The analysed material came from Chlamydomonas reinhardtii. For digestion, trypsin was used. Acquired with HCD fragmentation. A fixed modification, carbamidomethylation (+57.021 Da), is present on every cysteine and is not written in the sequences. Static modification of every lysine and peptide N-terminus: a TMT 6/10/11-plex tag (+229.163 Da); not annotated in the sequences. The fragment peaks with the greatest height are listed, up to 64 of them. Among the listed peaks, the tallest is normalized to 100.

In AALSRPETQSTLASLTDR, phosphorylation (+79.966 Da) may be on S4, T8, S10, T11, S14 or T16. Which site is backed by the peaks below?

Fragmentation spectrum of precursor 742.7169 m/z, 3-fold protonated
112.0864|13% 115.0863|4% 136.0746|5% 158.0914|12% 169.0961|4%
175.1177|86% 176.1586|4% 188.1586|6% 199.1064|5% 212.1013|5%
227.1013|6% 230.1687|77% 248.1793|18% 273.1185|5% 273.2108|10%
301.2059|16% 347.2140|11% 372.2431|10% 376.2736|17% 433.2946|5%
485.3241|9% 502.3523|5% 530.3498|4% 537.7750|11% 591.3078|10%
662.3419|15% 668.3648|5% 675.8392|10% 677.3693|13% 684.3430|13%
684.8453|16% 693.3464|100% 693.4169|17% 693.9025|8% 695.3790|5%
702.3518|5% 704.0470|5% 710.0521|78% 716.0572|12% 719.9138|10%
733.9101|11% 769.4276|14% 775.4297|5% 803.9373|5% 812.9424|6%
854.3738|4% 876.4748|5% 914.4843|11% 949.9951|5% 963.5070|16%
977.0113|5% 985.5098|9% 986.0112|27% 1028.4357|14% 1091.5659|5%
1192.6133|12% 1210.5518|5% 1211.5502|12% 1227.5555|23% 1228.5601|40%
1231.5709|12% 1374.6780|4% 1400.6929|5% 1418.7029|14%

Site = S4; peptide = AALS[Phospho]RPETQSTLASLTDR. Agreement with y11 at 1192.6133 and y13 at 1418.7029 is found for S4 but not for T8. Localization to S4 is in line with y9 at 963.5070, y11 at 1192.6133 and y13 at 1418.7029; localization to S10 is not. What is seen for y9 at 963.5070, y11 at 1192.6133 and y13 at 1418.7029 fits S4 and does not fit T11.

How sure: almost certain, 99%
Fragment ions:
* 112.0864 = imm R-NH3
* 158.0914 = y1-NH3
* 175.1177 = y1
* 199.1064 = internal-PE-CO
* 227.1013 = internal-PE
* 230.1687 = cleaved tag
* 273.1185 = y2-NH3
* 273.2108 = a1
* 301.2059 = b1
* 372.2431 = b2
* 485.3241 = b3
* 537.7750 = y10-NH3^2+
* 591.3078 = y5
* 662.3419 = y6
* 677.3693 = b11-H3PO4^2+
* 710.0521 = parent-H3PO4^3+
* 733.9101 = b12-H3PO4^2+
* 769.4276 = b13-H3PO4^2+
* 775.4297 = y7
* 812.9424 = b14-H3PO4^2+
* 876.4748 = y8
* 914.4843 = y17-H3PO4^2+
* 963.5070 = y9
* 1091.5659 = y10
* 1192.6133 = y11
* 1400.6929 = y13-H2O
* 1418.7029 = y13